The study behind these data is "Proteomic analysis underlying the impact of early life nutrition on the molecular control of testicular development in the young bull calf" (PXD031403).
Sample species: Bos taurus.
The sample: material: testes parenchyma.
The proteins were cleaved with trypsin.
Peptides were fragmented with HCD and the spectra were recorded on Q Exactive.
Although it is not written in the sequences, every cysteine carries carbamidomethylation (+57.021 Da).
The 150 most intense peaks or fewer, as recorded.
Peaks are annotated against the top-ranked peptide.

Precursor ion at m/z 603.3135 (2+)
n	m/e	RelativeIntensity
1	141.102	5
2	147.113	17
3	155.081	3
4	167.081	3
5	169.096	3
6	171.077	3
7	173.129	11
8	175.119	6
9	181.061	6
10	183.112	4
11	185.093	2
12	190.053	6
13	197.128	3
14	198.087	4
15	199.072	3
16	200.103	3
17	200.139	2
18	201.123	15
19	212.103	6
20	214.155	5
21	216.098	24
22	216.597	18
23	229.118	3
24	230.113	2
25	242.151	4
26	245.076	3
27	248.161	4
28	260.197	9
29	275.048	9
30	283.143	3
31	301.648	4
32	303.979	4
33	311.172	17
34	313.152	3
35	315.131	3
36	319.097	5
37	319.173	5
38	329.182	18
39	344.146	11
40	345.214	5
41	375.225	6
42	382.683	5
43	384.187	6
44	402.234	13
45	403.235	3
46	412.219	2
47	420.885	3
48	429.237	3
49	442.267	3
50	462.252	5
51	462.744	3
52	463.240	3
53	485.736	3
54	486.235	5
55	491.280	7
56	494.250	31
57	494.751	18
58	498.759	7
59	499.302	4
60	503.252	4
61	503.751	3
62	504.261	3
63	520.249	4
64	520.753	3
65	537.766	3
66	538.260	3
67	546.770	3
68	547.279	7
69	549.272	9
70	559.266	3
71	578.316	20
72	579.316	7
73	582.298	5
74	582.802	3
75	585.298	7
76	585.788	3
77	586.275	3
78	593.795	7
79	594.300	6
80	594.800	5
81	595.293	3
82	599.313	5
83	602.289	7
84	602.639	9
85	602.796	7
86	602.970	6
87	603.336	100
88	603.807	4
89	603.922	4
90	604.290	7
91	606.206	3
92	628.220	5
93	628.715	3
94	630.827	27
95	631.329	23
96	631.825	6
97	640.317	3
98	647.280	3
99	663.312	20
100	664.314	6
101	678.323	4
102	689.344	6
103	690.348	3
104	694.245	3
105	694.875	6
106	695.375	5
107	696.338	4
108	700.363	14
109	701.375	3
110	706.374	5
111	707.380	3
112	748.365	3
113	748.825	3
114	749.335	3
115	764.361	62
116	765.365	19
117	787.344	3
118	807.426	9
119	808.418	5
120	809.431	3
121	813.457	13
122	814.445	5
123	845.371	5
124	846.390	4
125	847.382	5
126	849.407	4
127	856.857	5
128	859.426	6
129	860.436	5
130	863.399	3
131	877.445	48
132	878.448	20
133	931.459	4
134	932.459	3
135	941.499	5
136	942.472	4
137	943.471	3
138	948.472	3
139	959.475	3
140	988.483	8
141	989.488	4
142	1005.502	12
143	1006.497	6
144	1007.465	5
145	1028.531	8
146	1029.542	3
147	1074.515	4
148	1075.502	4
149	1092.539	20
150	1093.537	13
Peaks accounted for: y_1+ +K 147.113 | y_2+ +T 248.161 | y_3+ +P 345.214 | y_4+ +G 402.234 | y_5+ +M(+15.99) 549.272 | y_6+ +N 663.312 | y_7+ +T 764.361 | y_7++ 382.683 | y_8+ +L 877.445 | y_9+ +Q 1005.502 | y_9++ 503.252 | y_10+ +S 1092.539 | y_10++ 546.770 | b_2+ +IS 201.123 | b_3+ +Q 329.182 | b_4+ +L 442.267 | y_6-CH4SO+ 599.313 | y_7-CH4SO+ 700.363 | y_9-CH4SO+ 941.499 | y_9-NH3+ 988.483 | y_9-H2O++ 494.250 | y_10-CH4SO+ 1028.531 | y_10-NH3+ 1075.502 | y_10-H2O++ 537.766 | y_10-NH3++ 538.260 | b_2-H2O+ 183.112 | b_3-H2O+ 311.172 | a_2+ 173.129 | GP internal 155.081 | SQ-H2O internal 198.087 | QL-CO internal 214.155 | SQ internal 216.098 | QL internal 242.151 | y_4+ M+1 403.235 | y_9-H2O++ M+1 494.751 | y_9++ M+1 503.751 | y_6+ M+1 664.314 | y_7+ M+1 765.365 | y_8+ M+1 878.448 | y_9-NH3+ M+1 989.488 | y_9+ M+1 1006.497 | y_10-CH4SO+ M+1 1029.542 | y_10+ M+1 1093.537
What it could be:
- ISQLTNM(+15.99)GPTK 0.99
Mods: oxidation on M7
Theoretical neutral mass: 1204.6122 Da
Precursor mass error: +0.2 ppm
Intensity explained: 44%
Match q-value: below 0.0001
From protein: Fibrinogen beta chain (FGB, P02676)
Position in protein: 306-316
Observed mass: 1204.612 Da
Residues whose order the peaks leave open: none